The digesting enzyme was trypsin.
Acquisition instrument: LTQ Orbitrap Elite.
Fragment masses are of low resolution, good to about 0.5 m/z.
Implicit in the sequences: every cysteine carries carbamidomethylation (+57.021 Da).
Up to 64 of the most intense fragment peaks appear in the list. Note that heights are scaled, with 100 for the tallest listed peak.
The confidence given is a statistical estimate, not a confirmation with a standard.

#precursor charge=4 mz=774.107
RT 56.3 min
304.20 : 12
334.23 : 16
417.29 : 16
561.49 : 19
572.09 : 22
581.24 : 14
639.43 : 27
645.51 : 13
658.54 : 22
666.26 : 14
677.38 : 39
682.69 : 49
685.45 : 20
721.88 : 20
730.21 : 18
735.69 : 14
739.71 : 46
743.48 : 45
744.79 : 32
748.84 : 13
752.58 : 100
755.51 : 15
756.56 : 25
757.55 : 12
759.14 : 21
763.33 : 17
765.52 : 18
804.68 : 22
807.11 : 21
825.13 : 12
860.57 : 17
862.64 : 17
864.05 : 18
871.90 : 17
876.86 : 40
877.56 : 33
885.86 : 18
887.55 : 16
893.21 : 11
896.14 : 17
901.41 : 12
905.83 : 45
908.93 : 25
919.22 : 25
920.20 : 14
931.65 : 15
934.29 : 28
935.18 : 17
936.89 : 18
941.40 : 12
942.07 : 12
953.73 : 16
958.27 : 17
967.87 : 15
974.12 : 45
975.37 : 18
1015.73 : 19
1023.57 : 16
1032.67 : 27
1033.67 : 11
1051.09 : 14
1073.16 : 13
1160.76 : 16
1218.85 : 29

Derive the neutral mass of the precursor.
The calculation (m/z − 1.00728) × 4 returns 3092.399 Da.

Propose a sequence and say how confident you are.
FWEVISDEHGVDPTGTYQGDSDLQLER
Probability correct: 99%

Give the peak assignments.
y2 (304.20), b2 (334.23), y3 (417.29), y5 (658.54), y6-H2O (755.51), b13^2 or y6-NH3 (756.56), b14^2 (807.11), y7 (860.57), b7 (877.56), y9 (1032.67), y9 M+1 (1033.67), y10 (1160.76), b22^2 (1218.85)

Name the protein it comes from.
Tubulin beta chain (TB927.1.2330, Q4GYY6), residues 20 to 46.

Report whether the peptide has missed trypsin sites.
Missed sites: 0.